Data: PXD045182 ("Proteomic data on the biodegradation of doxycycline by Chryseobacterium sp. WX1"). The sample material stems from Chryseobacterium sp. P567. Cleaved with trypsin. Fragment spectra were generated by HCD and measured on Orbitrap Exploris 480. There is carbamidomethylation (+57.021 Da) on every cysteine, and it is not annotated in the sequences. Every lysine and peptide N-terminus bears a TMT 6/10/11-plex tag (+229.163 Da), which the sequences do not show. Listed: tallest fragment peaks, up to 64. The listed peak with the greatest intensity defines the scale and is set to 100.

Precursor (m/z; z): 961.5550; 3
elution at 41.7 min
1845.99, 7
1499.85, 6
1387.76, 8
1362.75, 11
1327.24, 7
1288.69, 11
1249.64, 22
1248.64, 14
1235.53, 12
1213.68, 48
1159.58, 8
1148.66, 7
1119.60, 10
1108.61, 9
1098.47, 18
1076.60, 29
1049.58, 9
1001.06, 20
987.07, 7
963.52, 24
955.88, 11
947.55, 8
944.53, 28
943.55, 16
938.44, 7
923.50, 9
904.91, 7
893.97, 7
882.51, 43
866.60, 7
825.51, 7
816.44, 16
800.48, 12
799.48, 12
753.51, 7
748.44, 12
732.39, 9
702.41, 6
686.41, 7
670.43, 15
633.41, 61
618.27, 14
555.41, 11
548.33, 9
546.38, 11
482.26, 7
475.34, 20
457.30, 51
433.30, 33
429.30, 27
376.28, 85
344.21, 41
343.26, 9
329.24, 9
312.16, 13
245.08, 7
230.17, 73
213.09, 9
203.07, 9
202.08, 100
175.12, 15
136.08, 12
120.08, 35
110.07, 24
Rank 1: NIPLGTVISCVEMKPGQGAILAR
Probability: 90%
Molecular formula: C121[13C]8H222N32[15N]2O35S2
Calculated mass: 2881.6287 Da
Precursor error: +5.0 ppm
Intensity explained: 31%
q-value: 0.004
Observed mass: 2881.643 Da
Order not fixed by the main ion series: P3-L4, G5-T6, V7-I8, S9-V11, E12-K14, G16-A22
Peak labels: y1 175.12, tag ion 230.17, b1 344.21, a2 429.30, b2 457.30, b6 825.51, y9 882.51, y15^2+ 923.50, p-NH3^3+ 955.88, b14^2+ 1001.06, b15^2+ 1049.58, y19^2+ 1108.61, y21^2+ 1213.68, y12 1499.85, y15 1845.99